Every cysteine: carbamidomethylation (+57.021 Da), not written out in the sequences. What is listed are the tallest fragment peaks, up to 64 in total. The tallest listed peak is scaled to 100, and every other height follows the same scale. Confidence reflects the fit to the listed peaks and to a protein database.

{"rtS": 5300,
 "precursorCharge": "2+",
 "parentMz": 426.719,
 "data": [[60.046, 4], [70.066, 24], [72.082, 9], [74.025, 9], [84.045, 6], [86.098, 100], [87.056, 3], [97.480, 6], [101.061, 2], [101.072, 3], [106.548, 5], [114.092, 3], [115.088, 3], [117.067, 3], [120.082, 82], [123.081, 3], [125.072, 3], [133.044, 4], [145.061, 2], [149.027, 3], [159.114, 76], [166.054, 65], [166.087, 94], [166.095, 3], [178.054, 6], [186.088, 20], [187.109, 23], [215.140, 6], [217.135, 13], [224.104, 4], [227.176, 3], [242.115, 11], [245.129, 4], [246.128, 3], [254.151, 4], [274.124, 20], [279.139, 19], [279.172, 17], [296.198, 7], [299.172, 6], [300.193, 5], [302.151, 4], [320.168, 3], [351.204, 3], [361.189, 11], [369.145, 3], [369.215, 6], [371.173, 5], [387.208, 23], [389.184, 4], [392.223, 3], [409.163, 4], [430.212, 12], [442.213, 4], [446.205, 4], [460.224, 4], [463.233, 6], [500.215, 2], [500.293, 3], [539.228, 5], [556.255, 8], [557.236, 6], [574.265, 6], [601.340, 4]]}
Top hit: SGPFGQLF, uncertain, 50% / SGPFGQIF, uncertain, 50%
The sequence fits with Ile and with Leu.
Observed mass: 851.423 Da
What each peak is, taking the likeliest candidate:
166.087 → y1+ +F
279.172 → y2+ +L
145.061 → b2+ +SG
242.115 → b3+ +P
389.184 → b4+ +F
446.205 → b5+ +G
574.265 → b6+ +Q
224.104 → b3-H2O+
371.173 → b4-H2O+
556.255 → b6-H2O+
557.236 → b6-NH3+
60.046 → a1+
117.067 → a2+
361.189 → a4+
186.088 → int(GQ)
217.135 → int(PF-CO)
245.129 → int(PF)
299.172 → int(GQL)
302.151 → int(GPF)
430.212 → int(PFGQ)
70.066 → imm P
84.045 → imm Q-NH3
86.098 → imm L/I
101.072 → imm Q
120.082 → imm F

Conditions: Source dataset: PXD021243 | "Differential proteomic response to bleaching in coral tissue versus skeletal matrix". Experimental condition: organism: Montipora capitata; material: skeletal matrix; treatment: non-bleached. Proteins were subjected to digestion with trypsin. Instrument: Q Exactive, HCD.